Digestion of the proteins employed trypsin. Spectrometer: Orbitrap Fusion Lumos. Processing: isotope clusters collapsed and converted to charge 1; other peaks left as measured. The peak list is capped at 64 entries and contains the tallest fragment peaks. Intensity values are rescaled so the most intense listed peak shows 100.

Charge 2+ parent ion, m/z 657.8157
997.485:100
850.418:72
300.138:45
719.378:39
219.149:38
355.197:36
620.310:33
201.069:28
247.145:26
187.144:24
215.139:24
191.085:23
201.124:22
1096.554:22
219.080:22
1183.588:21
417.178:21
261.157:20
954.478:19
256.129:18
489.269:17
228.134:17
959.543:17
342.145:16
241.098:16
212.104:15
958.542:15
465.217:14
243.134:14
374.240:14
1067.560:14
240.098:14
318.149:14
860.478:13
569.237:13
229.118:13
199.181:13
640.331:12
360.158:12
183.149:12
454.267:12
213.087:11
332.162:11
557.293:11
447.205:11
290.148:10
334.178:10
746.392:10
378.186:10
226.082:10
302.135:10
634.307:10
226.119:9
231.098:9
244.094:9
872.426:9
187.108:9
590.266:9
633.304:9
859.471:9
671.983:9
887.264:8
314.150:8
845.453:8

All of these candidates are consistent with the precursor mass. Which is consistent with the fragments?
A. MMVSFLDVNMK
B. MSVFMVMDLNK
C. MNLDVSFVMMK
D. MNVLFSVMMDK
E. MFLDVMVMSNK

Best fit: B

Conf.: 0.99
Explained peaks:
y8: 997.485
y7: 850.418
b3-H2O: 300.138
y6: 719.378
internal VF-CO: 219.149
y5: 620.310
b2-H2O: 201.069
internal VF: 247.145
a2: 191.085
internal DL-CO: 201.124
y9: 1096.554
b2: 219.080
y10: 1183.588
y2: 261.157
y4: 489.269
internal LN: 228.134
b4: 465.217
y3: 374.240
b3: 318.149
internal DL: 229.118
internal MDL: 360.158
b4-H2O: 447.205
internal SVF: 334.178
internal VFM: 378.186
internal SV: 187.108